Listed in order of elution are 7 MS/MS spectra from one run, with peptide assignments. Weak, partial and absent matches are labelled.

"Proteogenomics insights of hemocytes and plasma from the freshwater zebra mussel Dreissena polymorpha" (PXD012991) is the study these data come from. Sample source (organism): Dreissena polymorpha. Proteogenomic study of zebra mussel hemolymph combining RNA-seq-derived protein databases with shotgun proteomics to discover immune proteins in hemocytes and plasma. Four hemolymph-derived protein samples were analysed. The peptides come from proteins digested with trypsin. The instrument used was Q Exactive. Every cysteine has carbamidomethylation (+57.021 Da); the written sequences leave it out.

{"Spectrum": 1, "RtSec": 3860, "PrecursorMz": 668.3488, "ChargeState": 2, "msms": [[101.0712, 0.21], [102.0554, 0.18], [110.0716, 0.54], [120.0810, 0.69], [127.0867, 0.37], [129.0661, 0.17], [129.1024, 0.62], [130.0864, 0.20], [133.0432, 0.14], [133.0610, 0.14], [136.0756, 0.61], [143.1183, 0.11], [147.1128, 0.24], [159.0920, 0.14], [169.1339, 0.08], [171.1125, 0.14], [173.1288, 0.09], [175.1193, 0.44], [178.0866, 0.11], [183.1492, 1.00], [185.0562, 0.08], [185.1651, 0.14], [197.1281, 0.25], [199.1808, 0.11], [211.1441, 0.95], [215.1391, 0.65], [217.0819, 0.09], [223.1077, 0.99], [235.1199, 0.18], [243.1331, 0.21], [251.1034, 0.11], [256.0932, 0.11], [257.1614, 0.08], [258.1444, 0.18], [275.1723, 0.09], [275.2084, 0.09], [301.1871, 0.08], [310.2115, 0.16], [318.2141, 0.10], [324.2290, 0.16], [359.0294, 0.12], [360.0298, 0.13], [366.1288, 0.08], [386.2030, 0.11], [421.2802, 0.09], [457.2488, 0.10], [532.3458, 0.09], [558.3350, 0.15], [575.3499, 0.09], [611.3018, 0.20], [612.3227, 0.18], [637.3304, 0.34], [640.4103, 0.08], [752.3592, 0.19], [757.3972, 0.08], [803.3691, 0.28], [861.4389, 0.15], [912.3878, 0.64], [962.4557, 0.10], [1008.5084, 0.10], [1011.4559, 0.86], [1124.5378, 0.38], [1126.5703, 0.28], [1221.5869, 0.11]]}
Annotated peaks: 175.1193 y1 +R | 637.3304 y5 | 752.3592 y6 +D | 912.3878 y7 +C | 1011.4559 y8 +V | 1124.5378 y9 +I | 1221.5869 y10 +P | 611.3018 y10++ | 211.1441 b2 +LP | 324.2290 b3 +I | 386.2030 y3-NH3 | 183.1492 a2 | 310.2115 internal PIV | 102.0554 immonium E | 120.0810 immonium F | 133.0432 immonium C(cam)
Top candidate: LPIVCDSFVER selected as M+1 (prob. 90%)
Theoretical neutral mass: 1333.6700 Da; Backbone bonds with an ion: 7 of 10; Species: Dreissena polymorpha

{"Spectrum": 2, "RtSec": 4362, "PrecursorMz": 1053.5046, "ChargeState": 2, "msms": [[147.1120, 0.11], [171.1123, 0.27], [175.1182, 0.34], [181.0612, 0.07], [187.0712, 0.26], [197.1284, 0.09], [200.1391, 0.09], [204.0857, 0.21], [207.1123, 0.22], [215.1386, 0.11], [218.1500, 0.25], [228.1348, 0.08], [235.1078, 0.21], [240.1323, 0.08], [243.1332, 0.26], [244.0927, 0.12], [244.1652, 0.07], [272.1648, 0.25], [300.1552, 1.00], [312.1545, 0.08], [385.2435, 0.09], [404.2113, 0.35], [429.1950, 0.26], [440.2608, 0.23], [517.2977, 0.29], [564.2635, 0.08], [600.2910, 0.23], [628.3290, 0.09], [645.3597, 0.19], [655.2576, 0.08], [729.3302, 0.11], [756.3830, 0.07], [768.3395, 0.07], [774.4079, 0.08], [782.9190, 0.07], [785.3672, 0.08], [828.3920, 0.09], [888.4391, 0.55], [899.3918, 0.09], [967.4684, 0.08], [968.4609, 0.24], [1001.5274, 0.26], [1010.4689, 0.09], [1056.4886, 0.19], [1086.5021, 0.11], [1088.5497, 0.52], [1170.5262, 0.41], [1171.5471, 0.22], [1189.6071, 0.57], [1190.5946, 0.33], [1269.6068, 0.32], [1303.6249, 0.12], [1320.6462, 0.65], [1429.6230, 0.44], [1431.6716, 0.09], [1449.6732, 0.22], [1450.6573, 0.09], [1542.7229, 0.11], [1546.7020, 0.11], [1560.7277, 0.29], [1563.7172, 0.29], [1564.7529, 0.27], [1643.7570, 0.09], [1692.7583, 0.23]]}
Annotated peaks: 147.1120 y1 +K | 218.1500 y2 +A | 404.2113 y4 +GE | 517.2977 y5 +L | 645.3597 y6 +Q | 774.4079 y7 +E | 888.4391 y8 +N | 1001.5274 y9 +I | 1088.5497 y10 +S | 1189.6071 y11 +T | 1320.6462 y12 +M | 1449.6732 y13 +E | 1563.7172 y14 +N | 1692.7583 y15 +E | 171.1123 b2 +IG | 300.1552 b3 +E | 785.3672 b7 | 200.1391 y2-H2O | 628.3290 y6-NH3 | 756.3830 y7-H2O | 1303.6249 y12-NH3 | 1431.6716 y13-H2O | 1546.7020 y14-NH3 | 768.3395 b7-NH3 | 899.3918 b8-NH3 | 272.1648 a3 | 187.0712 internal GE | 215.1386 internal EI-CO | 228.1348 internal IN | 243.1332 internal EI | 244.0927 internal EN | 429.1950 internal GEIE
Top candidate: IGEIENEMTSINEQLGEAK selected as M+1 (prob. 99%)
Theoretical neutral mass: 2103.9994 Da; Backbone bonds with an ion: 16 of 18; Species: Dreissena polymorpha

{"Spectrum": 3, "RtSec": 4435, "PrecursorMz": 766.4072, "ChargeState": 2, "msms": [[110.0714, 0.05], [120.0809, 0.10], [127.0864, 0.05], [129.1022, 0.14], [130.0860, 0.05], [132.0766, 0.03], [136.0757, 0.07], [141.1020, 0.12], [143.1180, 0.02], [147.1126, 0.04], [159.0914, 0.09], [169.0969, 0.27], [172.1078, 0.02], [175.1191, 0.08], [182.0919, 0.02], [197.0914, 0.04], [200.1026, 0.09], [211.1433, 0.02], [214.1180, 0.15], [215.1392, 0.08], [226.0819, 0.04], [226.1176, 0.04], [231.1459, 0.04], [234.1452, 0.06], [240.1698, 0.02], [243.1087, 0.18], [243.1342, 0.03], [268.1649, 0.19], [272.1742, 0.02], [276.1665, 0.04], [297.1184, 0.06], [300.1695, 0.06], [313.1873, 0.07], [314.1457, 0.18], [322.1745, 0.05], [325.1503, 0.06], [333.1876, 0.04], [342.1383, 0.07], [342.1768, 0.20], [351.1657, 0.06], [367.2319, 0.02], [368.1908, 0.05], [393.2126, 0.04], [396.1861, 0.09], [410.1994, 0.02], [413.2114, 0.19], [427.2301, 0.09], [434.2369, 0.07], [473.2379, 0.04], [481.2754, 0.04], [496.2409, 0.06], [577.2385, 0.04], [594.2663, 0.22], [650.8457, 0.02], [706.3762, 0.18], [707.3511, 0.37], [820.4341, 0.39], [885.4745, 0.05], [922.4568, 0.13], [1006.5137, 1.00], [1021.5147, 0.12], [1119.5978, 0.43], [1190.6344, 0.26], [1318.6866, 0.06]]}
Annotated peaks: 147.1126 y1 +K | 234.1452 y2 +S | 496.2409 y4 +FD | 706.3762 y6 +PI | 922.4568 y8 +SE | 1021.5147 y9 +V | 243.1342 b2 +EL | 129.1022 y1-H2O | 130.0860 y1-NH3 | 322.1745 b3-H2O | 393.2126 b4-H2O | 215.1392 a2 | 120.0809 immonium F
Top candidate: ELPAVVSEPIFDSK selected as M+1 (prob. 90%)
Theoretical neutral mass: 1529.7977 Da; Backbone bonds with an ion: 7 of 13; Species: Dreissena polymorpha

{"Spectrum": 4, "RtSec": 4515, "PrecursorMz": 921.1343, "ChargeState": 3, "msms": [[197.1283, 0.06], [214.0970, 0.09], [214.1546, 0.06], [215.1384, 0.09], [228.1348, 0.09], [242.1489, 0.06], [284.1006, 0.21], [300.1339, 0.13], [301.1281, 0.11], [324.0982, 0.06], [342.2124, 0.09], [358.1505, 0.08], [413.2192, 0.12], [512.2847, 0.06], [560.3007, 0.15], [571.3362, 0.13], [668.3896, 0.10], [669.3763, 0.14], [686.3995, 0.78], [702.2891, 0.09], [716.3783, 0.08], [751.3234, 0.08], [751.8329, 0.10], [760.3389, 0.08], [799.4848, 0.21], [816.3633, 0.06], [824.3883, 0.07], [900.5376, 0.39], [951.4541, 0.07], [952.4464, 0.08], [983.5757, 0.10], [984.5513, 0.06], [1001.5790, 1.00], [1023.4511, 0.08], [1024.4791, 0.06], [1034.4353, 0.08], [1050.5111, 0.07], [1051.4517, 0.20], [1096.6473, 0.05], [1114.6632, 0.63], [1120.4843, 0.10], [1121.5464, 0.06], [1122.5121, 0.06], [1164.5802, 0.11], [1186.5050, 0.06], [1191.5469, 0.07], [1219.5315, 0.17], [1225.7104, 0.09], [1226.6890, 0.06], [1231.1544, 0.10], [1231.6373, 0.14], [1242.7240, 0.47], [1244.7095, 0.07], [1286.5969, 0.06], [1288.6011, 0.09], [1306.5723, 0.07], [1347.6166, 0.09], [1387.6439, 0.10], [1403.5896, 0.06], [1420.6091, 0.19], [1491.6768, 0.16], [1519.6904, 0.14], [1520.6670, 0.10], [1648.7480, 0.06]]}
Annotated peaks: 686.3995 y5 | 799.4848 y6 +I | 900.5376 y7 +T | 1001.5790 y8 +T | 1114.6632 y9 +I | 1242.7240 y10 +Q | 1231.1544 y21++ | 301.1281 b2 +WN | 358.1505 b3 +G | 1051.4517 b8 | 1219.5315 b10 +PA | 1306.5723 b11 +S | 1420.6091 b12 +N | 1519.6904 b13 +V | 760.3389 b13++ | 571.3362 y4-H2O | 669.3763 y5-NH3 | 983.5757 y8-H2O | 984.5513 y8-NH3 | 1096.6473 y9-H2O | 1225.7104 y10-NH3 | 284.1006 b2-NH3 | 1034.4353 b8-NH3 | 1403.5896 b12-NH3 | 702.2891 b12-NH3++ | 751.3234 b13-H2O++ | 751.8329 b13-NH3++ | 1023.4511 a8 | 1191.5469 a10 | 1491.6768 a13 | 197.1283 internal IT-H2O | 214.1546 internal QI-CO | 215.1384 internal IT | 228.1348 internal VQ | 242.1489 internal QI | 300.1339 internal PW(+15.99) | 413.2192 internal IPW(+15.99) | 512.2847 internal PW(+15.99)IV
Top candidate: WNGYCVRDPASNVQITTIPW(+15.99)IVR (prob. 65%) / WNGYCVRDPASNVQITTIP(+15.99)WIVR (prob. 5%) / something unlisted (prob. 30%)

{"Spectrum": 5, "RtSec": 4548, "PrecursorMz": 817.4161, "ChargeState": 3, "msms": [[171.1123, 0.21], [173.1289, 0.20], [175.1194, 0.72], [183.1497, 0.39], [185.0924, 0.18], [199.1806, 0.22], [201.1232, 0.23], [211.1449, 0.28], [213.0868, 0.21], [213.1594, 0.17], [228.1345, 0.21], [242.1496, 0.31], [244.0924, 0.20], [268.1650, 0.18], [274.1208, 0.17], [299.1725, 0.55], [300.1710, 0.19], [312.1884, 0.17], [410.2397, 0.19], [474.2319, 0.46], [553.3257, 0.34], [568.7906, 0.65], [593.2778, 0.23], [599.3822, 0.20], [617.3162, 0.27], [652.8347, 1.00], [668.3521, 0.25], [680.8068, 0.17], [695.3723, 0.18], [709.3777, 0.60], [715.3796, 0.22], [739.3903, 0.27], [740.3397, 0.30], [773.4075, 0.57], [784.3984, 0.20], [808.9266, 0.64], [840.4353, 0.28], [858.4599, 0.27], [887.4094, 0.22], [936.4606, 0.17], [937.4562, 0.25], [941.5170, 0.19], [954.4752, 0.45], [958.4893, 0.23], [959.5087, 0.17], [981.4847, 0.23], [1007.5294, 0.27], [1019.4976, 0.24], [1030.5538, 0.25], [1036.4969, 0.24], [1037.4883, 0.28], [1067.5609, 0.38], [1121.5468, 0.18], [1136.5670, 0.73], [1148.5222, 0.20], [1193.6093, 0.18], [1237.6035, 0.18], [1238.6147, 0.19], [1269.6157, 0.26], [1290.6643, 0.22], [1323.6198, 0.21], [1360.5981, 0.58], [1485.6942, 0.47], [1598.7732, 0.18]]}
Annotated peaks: 175.1194 y1 +R | 474.2319 y4 +PSD | 715.3796 y6 +IQ | 958.4893 y8 +DK | 1121.5468 y9 +Y | 1323.6198 y11 +SD | 1019.4976 y18++ | 299.1725 b3 +QGL
Top candidate: QGLLPLTFANASDYDKIQPSDR selected as M+1 (prob. 90%)
Theoretical neutral mass: 2448.2285 Da; Backbone bonds with an ion: 8 of 21

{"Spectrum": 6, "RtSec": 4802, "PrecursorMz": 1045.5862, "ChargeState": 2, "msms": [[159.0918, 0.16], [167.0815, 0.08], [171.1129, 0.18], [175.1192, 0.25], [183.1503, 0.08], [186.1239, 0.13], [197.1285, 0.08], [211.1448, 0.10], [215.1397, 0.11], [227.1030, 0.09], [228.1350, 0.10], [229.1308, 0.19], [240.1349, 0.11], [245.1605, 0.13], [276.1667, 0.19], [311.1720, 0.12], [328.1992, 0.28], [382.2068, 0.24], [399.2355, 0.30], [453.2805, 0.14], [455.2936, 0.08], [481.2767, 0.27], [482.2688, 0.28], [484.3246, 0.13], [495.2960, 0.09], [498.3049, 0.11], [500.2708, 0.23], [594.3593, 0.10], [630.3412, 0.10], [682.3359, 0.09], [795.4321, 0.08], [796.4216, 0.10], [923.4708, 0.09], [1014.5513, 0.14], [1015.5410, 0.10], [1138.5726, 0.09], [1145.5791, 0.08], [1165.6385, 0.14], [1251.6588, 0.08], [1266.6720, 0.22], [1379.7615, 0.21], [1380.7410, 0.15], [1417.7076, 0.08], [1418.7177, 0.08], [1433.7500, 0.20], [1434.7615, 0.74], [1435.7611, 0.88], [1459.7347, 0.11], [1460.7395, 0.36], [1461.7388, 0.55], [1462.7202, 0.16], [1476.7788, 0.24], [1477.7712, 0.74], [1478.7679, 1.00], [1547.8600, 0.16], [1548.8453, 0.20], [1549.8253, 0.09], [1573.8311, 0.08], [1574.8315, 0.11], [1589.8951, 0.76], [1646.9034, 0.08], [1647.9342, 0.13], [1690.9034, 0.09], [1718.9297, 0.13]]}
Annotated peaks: 175.1192 y1 +R | 484.3246 y4 +PIV | 1165.6385 y9 | 1266.6720 y10 +T | 1379.7615 y11 +L | 1589.8951 y13 +PI | 1718.9297 y14 +E | 500.2708 b4 | 482.2688 b4-H2O | 215.1397 a2
Top candidate: ELKEPILTFELYEPIVR selected as M+1 (prob. 99%)
Theoretical neutral mass: 2088.1507 Da; Backbone bonds with an ion: 7 of 16; Species: Dreissena polymorpha

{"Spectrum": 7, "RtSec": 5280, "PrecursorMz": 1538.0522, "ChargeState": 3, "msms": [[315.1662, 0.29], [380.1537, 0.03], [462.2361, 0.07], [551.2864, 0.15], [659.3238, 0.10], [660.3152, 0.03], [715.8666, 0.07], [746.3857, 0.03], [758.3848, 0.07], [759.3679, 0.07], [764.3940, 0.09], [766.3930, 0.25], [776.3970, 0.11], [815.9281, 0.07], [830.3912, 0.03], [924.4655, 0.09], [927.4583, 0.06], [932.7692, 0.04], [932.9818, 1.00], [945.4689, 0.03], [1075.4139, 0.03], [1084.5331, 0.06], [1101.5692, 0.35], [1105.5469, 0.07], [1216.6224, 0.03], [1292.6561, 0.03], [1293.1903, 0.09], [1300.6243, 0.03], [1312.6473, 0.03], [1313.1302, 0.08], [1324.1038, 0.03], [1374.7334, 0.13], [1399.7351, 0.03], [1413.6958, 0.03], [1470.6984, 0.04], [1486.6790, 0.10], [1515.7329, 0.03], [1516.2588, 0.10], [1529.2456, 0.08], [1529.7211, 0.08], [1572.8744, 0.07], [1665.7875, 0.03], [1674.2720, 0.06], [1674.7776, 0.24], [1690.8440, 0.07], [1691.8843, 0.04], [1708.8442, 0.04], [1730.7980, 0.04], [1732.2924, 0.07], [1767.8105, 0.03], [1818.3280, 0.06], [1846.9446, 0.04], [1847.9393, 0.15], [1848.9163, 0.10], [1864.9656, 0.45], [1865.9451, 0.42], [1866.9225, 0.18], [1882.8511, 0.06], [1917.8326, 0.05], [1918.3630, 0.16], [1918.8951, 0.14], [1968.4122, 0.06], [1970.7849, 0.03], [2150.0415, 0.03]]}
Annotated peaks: 1101.5692 y8 | 551.2864 y8++ | 659.3238 y10++ +TD | 715.8666 y11++ +I | 766.3930 y12++ +T | 815.9281 y13++ +V | 1864.9656 y15 +PH | 932.9818 y15++ | 1105.5469 y18++ +ETD | 1312.6473 y22++ | 1674.2720 y28++ | 315.1662 b3 +NSI | 462.2361 b4 +F | 776.3970 b7 +TNV | 1084.5331 y8-NH3 | 1300.6243 y10-NH3 | 1413.6958 y11-NH3 | 1846.9446 y15-H2O | 1847.9393 y15-NH3 | 924.4655 y15-NH3++ | 1665.7875 y28-NH3++ | 758.3848 b7-H2O | 759.3679 b7-NH3 | 830.3912 b8-NH3 | 1674.7776 y28++ iso1
Top candidate: NSIFTNVAETADGGFFWEGLEDETDPHVTITDWLGNNWRR selected as M+2 (prob. 90%)
Theoretical neutral mass: 4609.1211 Da; Backbone bonds with an ion: 12 of 39; Species: Dreissena polymorpha